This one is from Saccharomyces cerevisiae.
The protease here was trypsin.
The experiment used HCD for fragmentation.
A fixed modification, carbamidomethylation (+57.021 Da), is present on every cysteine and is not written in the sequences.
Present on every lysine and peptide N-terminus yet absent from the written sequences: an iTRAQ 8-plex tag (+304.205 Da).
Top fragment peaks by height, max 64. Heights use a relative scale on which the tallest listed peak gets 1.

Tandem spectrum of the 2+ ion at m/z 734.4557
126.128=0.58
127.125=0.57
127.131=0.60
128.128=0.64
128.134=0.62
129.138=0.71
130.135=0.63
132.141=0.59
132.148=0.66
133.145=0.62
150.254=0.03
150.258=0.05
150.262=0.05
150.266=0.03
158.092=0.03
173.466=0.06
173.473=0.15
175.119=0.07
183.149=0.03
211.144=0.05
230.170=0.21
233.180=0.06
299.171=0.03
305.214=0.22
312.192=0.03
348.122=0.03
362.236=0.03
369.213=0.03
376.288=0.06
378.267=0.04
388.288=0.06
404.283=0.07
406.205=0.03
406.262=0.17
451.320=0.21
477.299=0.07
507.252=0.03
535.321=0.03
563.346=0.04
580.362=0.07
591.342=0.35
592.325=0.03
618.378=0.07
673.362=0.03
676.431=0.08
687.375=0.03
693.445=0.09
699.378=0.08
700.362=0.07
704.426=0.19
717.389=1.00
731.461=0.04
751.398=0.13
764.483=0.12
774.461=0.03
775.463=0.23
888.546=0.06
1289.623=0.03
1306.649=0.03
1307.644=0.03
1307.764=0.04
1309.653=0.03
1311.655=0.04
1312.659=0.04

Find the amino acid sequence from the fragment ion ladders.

Neutral precursor mass: 1466.897 Da, from m/z 734.4557 at charge 2+.

Starting from water plus a proton (19.018), the y series reads from the C-terminus:
y1 451.320: +432.302 = K(+304.21)
y2 580.362: +129.042 = E
y3 693.445: +113.083 = L/I
y4 764.483: +71.038 = A
From the last y ion to the intact peptide (MH+): 703.42 = a gap, not read here

b ions read from the N-terminal end; the starting point is a proton (1.007):
b1 406.262: +405.255 = T with the terminal +304.21
b2 477.299: +71.037 = A
b3 591.342: +114.043 = N
b4 704.426: +113.084 = L/I
b5 775.463: +71.037 = A
b6 888.546: +113.083 = L/I
MH+ less water exceeds the last b ion by 561.35, corresponding to a gap that may be E + K(+304.21) (this step gives no order)

The matched sequence, TANIALEK, has a theoretical mass of 1466.892 Da. The steps do not tell L from I, so the letters chosen there are not shown by the ladders.

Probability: 0.99
Peaks accounted for: 451.320 (y1), 580.362 (y2), 693.445 (y3), 764.483 (y4), 406.262 (b1), 477.299 (b2), 591.342 (b3), 704.426 (b4), 775.463 (b5), 888.546 (b6), 378.267 (a1), 563.346 (a3), 676.431 (a4), 305.214 (cleaved tag)